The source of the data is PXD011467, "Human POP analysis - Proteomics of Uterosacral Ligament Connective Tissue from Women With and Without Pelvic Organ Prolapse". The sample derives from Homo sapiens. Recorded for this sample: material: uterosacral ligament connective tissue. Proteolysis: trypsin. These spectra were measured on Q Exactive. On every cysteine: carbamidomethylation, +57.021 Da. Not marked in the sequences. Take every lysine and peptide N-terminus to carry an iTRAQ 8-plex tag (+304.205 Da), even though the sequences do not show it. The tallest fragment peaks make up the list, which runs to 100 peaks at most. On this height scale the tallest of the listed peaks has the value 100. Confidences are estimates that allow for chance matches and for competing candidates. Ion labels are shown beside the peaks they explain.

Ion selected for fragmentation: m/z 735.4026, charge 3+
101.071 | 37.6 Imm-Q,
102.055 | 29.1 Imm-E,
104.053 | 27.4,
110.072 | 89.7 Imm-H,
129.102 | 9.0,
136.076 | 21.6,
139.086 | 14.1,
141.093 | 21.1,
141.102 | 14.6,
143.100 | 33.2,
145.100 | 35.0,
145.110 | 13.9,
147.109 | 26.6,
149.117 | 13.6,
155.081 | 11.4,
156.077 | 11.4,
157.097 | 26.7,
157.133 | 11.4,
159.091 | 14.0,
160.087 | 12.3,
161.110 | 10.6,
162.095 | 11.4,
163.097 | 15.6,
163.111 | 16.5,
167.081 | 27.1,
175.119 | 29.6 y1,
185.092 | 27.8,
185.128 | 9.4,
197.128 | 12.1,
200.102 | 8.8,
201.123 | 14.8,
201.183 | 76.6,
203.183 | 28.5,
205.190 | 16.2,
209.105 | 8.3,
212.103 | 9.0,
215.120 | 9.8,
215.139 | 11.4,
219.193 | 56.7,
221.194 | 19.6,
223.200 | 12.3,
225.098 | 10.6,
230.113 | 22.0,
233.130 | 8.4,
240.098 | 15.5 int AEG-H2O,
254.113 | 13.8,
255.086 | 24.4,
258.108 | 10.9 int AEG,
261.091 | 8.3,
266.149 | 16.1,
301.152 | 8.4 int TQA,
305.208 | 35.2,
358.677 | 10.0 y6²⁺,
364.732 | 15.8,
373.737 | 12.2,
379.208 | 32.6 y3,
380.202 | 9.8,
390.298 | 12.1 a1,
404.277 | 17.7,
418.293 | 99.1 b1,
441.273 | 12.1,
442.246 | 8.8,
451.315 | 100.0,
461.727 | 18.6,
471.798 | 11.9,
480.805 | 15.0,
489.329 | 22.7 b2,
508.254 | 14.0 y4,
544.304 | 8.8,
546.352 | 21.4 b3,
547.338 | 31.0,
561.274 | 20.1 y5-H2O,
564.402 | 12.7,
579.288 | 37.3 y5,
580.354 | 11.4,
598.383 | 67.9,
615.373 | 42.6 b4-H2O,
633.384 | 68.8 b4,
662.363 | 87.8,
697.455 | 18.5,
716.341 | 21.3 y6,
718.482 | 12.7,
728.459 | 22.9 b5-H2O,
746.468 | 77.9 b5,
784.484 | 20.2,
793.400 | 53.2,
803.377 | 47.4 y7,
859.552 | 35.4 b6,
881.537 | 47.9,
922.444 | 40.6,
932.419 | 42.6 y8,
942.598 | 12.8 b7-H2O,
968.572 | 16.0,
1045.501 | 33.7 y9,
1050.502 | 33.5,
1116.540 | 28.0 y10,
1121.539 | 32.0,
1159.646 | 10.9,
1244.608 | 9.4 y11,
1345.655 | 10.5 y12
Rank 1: LAGSLLTQALESHAEGFR
Certainty: secure
Could also be: none close
Theoretical neutral mass: 2203.1904 Da; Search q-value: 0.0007; From protein: Mannosyl-oligosaccharide glucosidase (MOGS, Q13724); Location: 352-369; Taxon: Homo sapiens; Measured neutral mass: 2203.186 Da; Order not shown by the fragments: G16-F17
Looks chimeric with: LEDMEQALSPSVFK [z=3] - y1 451.315, b2 547.338, y2 598.383, b3 662.363, y3 697.455, y4 784.484, b4 793.400, y5 881.537, b5 922.444, y6 968.572, b6 1050.502, b7 1121.539